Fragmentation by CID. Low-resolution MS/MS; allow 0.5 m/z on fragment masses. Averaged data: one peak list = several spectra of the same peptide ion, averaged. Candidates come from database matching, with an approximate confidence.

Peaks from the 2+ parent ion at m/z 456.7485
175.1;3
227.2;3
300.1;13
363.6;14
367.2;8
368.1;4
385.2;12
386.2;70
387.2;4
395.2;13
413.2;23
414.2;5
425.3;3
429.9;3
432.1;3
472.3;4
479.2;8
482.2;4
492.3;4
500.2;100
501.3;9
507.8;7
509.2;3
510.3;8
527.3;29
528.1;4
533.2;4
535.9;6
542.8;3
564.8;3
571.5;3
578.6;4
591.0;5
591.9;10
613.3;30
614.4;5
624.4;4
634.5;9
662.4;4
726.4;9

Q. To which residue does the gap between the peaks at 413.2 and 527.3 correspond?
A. The peaks are 114.1 apart, matching asparagine (N) with residue mass 114.0.

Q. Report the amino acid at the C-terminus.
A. R (arginine).

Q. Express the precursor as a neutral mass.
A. Neutral mass = 2 × (m/z − 1.00728) = 911.482 Da.

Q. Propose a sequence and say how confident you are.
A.
  ADLLNPNR 0.99

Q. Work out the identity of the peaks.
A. 175.1 y1, 300.1 b3, 363.6 y6 2+, 385.2 a4, 386.2 y3, 387.2 y3 isotope, 395.2 b4-H2O, 413.2 b4, 414.2 b4 isotope, 482.2 y4-H2O, 500.2 y4, 501.3 y4 isotope, 509.2 b5-H2O, 510.3 b5-NH3, 527.3 b5, 613.3 y5, 614.4 y5 isotope, 624.4 b6, 726.4 y6